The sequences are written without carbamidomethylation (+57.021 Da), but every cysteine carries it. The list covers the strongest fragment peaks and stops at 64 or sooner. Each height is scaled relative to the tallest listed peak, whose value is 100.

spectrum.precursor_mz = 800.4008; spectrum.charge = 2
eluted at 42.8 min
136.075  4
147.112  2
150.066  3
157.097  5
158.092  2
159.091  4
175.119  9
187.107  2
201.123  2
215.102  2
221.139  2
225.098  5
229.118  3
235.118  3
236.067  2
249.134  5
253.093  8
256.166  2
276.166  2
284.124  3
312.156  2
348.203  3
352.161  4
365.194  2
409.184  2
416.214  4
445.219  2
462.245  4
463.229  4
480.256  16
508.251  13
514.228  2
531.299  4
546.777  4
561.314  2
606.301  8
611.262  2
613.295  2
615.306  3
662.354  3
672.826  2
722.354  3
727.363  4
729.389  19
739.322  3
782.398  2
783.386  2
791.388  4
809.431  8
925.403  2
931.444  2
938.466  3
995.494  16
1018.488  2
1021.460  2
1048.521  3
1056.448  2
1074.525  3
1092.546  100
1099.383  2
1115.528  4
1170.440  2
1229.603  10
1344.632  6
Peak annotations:
- 175.119: y1
- 276.166: y2
- 462.245: y3
- 561.314: y4
- 662.354: y5
- 809.431: y6
- 938.466: y7
- 995.494: y8
- 1092.546: y9
- 546.777: y9^2+
- 1229.603: y10
- 615.306: y10^2+
- 1344.632: y11
- 672.826: y11^2+
- 722.354: y12^2+
- 157.097: b2
- 256.166: b3
- 508.251: b5
- 158.092: y1-17
- 445.219: y3-17
- 606.301: y10-18^2+
- 480.256: a5
- 791.388: prec-18^2+
- 187.107: internal VN[+0.9840]-28
- 201.123: internal TV
- 215.102: internal VN[+0.9840]
- 225.098: internal N[+0.9840]H-28
- 235.118: internal HP
- 253.093: internal N[+0.9840]H
- 284.124: internal PGE
- 352.161: internal VN[+0.9840]H
- 159.091: immonium W
Possible sequences:
  GVVN[+0.9840]HPGEFTVWTR (prob. 0.99)
Mods: deamidation on N4 | Elemental formula: C73H106N20O21 | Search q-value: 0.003 | Observed mass: 1598.787 Da

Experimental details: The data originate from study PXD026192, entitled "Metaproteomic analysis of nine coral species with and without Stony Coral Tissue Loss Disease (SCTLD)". Experimental condition: organism: Meandrina meandrites; material: coral nubbin (tissue with skeleton). Digestion protease: trypsin. Instrument = Orbitrap Fusion Lumos.